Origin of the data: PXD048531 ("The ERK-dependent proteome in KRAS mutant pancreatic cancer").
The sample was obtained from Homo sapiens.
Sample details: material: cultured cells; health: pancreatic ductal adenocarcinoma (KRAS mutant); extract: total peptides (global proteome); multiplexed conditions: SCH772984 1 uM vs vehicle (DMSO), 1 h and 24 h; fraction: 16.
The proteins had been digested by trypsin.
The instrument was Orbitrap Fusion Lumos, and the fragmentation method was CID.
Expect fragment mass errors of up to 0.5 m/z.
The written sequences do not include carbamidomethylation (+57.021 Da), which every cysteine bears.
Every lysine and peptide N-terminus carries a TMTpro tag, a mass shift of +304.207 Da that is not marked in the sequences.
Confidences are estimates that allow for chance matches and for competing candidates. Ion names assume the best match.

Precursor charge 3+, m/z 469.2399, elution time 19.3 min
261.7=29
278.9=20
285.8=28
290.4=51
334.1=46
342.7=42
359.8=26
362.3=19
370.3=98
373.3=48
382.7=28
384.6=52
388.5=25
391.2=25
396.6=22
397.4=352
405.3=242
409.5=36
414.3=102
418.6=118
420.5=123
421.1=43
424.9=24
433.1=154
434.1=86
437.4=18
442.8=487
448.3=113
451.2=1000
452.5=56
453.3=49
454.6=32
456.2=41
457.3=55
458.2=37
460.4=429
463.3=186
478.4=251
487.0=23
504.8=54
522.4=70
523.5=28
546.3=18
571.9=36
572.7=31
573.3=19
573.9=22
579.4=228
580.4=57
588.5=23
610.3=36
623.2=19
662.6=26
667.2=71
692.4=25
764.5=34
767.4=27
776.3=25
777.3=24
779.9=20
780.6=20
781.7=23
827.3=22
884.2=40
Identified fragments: 370.3 y4++, 420.5 b1, 442.8 b5++, 451.2 y1, 463.3 precursor-H2O+++, 478.4 b6++, 522.4 y2, 523.5 y2 13C, 579.4 y3, 667.2 b3, 827.3 b4
Possible peptides:
1) DCSCGAK (very strong)
Mods: only the fixed ones | Formula: C44[13C]14H98N12[15N]4O19S2 | Theoretical neutral mass: 1404.6987 Da | Matched intensity: 46% | From protein: Disintegrin and metalloproteinase domain-containing protein 9 (ADAM9, Q13443) | Location: 362-368